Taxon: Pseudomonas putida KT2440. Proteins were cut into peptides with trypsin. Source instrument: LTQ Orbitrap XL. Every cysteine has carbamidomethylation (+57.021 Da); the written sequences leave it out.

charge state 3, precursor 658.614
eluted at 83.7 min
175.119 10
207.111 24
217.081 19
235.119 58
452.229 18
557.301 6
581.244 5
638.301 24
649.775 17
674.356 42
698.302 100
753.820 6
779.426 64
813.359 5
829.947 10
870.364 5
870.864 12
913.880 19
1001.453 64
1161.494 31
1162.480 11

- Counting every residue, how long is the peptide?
  16 residues long.

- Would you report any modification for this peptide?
  The answer is no.

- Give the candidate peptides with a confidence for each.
  FSDTQPHCPEHWGGYR
Certainty: 99%
Alternative assignments: none

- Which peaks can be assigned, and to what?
  175.119 y1+, 207.111 a2+, 217.081 int. DT, 235.119 int. PH, 452.229 y4+, 581.244 y9++, 638.301 y5+, 649.775 y10++, 698.302 y11++, 753.820 y12-NH3++, 813.359 b7+, 870.364 y14++, 913.880 y15++, 1001.453 y8+, 1161.494 y9+

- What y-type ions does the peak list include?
  y1, y4, y5, y8, y9, y10, y11, y14 and y15.

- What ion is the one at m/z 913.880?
  m/z 913.880 represents y15++, namely the last 15 residues (SDTQPHCPEHWGGYR), charge 2+.

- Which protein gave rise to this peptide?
  Pyridoxine/pyridoxamine 5'-phosphate oxidase (pdxH, Q88NS5), residues 164 to 179.